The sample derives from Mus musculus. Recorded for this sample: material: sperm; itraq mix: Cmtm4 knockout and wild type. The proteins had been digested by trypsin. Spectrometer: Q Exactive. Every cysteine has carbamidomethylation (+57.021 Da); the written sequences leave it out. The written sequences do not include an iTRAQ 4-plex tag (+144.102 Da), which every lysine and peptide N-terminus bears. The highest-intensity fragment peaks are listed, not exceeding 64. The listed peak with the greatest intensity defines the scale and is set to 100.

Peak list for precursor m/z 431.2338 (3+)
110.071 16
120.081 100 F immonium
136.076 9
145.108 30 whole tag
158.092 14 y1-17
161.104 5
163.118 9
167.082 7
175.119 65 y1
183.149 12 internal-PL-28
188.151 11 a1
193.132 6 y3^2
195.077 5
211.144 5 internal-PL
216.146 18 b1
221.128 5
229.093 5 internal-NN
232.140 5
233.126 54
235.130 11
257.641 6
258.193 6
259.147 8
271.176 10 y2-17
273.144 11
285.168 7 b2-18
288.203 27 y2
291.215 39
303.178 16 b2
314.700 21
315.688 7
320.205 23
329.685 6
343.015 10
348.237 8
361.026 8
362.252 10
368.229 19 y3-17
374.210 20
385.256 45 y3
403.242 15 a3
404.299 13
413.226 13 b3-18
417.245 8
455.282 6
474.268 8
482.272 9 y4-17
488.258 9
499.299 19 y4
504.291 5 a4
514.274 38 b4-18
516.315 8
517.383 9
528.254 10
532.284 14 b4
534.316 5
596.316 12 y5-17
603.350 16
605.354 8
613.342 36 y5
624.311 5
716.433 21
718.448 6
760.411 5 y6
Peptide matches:
- ASQTFNNPLR (prob. 99%)
Monoisotopic mass: 1290.6802 Da
Error: -0.5 ppm
Explained intensity: 56%
Protein match: Dynein axonemal intermediate chain 1 (Dnai1, Q8C0M8)
Residues: 199-208
Stretches of unproven order: Q3-T4